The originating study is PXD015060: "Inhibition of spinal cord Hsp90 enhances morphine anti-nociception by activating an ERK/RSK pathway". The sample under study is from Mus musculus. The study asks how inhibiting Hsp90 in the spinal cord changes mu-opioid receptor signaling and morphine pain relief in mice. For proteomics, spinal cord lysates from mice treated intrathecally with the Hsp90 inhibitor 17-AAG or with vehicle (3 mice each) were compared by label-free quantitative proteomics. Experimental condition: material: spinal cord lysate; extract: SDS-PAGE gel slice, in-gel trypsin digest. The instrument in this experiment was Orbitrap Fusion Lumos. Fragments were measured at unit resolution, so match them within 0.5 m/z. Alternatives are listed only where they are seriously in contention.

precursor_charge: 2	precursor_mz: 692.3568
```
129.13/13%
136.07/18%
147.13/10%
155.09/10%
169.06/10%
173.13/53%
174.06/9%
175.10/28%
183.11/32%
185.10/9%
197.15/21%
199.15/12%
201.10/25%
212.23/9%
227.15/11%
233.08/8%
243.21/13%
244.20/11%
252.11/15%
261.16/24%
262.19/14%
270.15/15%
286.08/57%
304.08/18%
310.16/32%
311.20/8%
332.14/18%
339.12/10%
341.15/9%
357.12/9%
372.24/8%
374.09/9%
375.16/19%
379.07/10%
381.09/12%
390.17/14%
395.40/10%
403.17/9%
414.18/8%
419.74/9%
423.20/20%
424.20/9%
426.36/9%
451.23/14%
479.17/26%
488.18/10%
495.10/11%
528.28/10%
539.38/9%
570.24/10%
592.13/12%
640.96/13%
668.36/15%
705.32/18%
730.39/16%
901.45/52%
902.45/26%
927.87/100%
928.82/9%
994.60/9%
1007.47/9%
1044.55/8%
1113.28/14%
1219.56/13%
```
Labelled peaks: 147.13 is y1; 261.16 is y2; 332.14 is y3; 479.17 is y4; 592.13 is y5; 705.32 is y6; 901.45 is y8; 451.23 is y8²⁺; 183.11 is b2-H3PO4; 286.08 is b3-H3PO4; 1219.56 is b11-H2O; 902.45 is y8+i
Best match: LS[+79.9663]CVPVLIFANK [99%]
Mods: phosphorylation on S2; Bonds covered: 7 of 11; Source protein: ADP-ribosylation factor-like protein 3 (Arl3, Q9WUL7); Species: Mus musculus; Observed mass: 1382.699 Da; Order not shown by the fragments: L1-V4, P5-V6